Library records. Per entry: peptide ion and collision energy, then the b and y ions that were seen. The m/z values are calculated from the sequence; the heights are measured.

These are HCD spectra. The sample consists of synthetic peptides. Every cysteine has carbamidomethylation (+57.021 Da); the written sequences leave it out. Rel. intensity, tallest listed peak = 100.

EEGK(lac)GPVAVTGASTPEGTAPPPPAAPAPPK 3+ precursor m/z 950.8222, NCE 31
- 147.113 (10) (y_1)
- 171.113 (2) (y_3++)
- 244.166 (7) (y_2)
- 259.092 (6) (b_2)
- 287.129 (1) (b_5++)
- 326.195 (1) (y_7++)
- 341.218 (12) (y_3)
- 374.721 (2) (y_8++)
- 412.255 (1) (y_4)
- 423.248 (33) (y_9++)
- 471.774 (13) (y_10++)
- 509.308 (7) (y_5)
- 516.230 (14) (b_4)
- 520.300 (74) (y_11++)
- 573.251 (4) (b_5)
- 580.345 (7) (y_6)
- 699.375 (19) (y_15++)
- 747.901 (12) (y_16++)
- 748.435 (5) (y_8)
- 840.410 (11) (b_8)
- 845.488 (26) (y_9)
- 939.478 (3) (b_9)
- 942.541 (18) (y_10)
- 1039.594 (100) (y_11)
- 1040.526 (2) (b_10)
- 1110.631 (2) (y_12)
- 1211.678 (4) (y_13)
- 1255.616 (2) (b_13)
- 1255.624 (2) (b_27++)
- 1356.664 (7) (b_14)
- 1811.866 (2) (b_19)

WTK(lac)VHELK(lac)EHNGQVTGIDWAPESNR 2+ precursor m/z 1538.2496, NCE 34
- 175.119 (32) (y_1)
- 376.194 (16) (y_3)
- 602.289 (61) (y_5)
- 673.326 (26) (y_6)
- 724.378 (20) (b_5)
- 853.420 (22) (b_6)
- 859.406 (100) (y_7)
- 974.433 (20) (y_8)
- 1144.538 (25) (y_10)
- 1245.586 (48) (y_11)
- 1295.663 (17) (b_9)
- 1529.734 (15) (y_14)
- 1643.777 (18) (y_15)

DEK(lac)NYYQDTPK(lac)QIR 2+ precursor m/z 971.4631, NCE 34
- 175.119 (29) (y_1)
- 245.077 (5) (b_2)
- 288.203 (13) (y_2)
- 416.262 (11) (y_3)
- 445.193 (54) (b_3)
- 559.236 (20) (b_4)
- 713.430 (93) (y_5)
- 722.299 (23) (b_5)
- 814.478 (68) (y_6)
- 929.505 (50) (y_7)
- 1057.564 (73) (y_8)
- 1220.627 (100) (y_9)
- 1383.690 (36) (y_10)
- 1497.733 (29) (y_11)

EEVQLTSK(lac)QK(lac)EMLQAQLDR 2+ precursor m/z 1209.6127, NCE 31
- 175.119 (71) (y_1)
- 259.092 (47) (b_2)
- 290.146 (28) (y_2)
- 358.161 (21) (b_3)
- 403.230 (38) (y_3)
- 486.219 (47) (b_4)
- 531.289 (49) (y_4)
- 552.279 (1) (y_9++)
- 599.304 (21) (b_5)
- 602.326 (72) (y_5)
- 652.337 (1) (y_10++)
- 658.341 (4) (b_10++)
- 700.351 (18) (b_6)
- 730.384 (100) (y_6)
- 787.383 (5) (b_7)
- 816.425 (6) (y_12++)
- 843.468 (54) (y_7)
- 910.465 (5) (y_14++)
- 944.472 (3) (b_15++)
- 967.007 (2) (y_15++)
- 974.509 (41) (y_8)
- 987.499 (6) (b_8)
- 1008.501 (1) (b_16++)
- 1031.036 (5) (y_16++)
- 1080.570 (4) (y_17++)
- 1103.551 (59) (y_9)
- 1115.558 (2) (b_9)
- 1303.667 (59) (y_10)
- 1315.674 (6) (b_10)
- 1431.726 (43) (y_11)
- 1444.717 (2) (b_11)
- 1631.842 (17) (y_12)
- 1718.874 (38) (y_13)
- 1819.922 (21) (y_14)
- 1933.006 (8) (y_15)